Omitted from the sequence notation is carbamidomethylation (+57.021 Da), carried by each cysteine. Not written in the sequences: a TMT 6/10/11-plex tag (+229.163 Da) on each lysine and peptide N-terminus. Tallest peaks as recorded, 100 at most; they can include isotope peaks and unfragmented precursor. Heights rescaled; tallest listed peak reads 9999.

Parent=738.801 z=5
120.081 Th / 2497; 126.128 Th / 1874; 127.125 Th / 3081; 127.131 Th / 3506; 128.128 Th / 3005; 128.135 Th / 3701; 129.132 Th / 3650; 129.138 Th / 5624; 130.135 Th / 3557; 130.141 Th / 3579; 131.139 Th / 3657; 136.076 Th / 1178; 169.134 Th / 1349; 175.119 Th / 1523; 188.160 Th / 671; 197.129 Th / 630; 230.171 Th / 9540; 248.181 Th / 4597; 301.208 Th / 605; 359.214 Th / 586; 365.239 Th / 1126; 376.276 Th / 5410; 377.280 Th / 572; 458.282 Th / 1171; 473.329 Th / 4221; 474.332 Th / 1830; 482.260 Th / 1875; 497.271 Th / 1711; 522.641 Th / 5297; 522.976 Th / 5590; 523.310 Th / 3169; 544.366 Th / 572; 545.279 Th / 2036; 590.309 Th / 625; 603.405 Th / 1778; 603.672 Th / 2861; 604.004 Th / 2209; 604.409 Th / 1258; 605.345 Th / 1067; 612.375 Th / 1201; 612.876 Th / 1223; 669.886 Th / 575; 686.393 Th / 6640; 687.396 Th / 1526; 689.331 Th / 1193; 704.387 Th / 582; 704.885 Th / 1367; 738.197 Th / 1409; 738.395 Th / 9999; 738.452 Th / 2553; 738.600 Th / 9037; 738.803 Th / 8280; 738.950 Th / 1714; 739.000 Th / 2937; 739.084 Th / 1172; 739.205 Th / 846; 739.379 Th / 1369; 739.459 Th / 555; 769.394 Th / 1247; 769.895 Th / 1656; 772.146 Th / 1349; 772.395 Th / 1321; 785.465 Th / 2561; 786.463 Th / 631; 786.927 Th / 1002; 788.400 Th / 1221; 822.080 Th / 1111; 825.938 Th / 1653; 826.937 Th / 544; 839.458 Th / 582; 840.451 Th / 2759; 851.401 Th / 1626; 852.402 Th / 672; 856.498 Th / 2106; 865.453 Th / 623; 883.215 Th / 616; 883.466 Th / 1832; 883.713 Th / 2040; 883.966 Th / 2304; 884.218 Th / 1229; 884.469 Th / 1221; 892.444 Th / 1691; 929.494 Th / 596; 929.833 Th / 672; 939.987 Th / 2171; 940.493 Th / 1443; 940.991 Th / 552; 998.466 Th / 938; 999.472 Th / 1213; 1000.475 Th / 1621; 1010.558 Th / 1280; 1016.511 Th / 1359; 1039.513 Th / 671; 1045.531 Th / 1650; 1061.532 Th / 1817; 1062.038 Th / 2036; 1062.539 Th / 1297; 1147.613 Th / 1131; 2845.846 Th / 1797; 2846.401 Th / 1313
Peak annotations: tag reporter at 126.13; tag reporter at 127.13; tag reporter at 127.13; tag reporter at 128.13; tag reporter at 128.14; tag reporter at 129.13; tag reporter at 129.14; tag reporter at 130.14; tag reporter at 130.14; tag reporter at 131.14; y(1)+ at 175.12; intact tag at 230.17; b(1)+ at 359.21; b(2)+ at 458.28; y(9)-NH3++ at 497.27; y(14)+++ at 545.28; y(5)+ at 590.31; b(4)+ at 686.39; b(4)+ iso1 at 687.40; parent^5 at 738.80; parent^5 iso1 at 739.00; parent^5 iso2 at 739.21; b(5)+ at 785.47; b(5)+ iso1 at 786.46; y(7)+ at 840.45; b(6)+ at 856.50; y(9)+ at 1010.56; y(10)+ at 1147.61
Possible sequences:
#1 EVLDVAAGM[+15.9949]IKPGVTTEEIDHAVHLACIAR: highly likely
Modified residues: oxidation on M9 | Calculated mass: 3688.9686 Da | Explained intensity: 39% | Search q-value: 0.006 | Species: Homo sapiens | Residues whose order the peaks leave open: L3-D4, A7-T16, E17-D20, A22-V23, H24-L25, A26-A29

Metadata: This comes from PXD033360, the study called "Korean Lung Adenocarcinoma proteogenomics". Species: Homo sapiens. Conditions of this sample: material: lung tissue; clinical group: never-smoker lung adenocarcinoma without EGFR or ALK alteration; extract: tryptic peptides, high-pH reversed-phase fraction, global proteome; fraction: 16. Peptides were produced with trypsin as the protease. MS2 spectra: HCD, acquired on Q Exactive.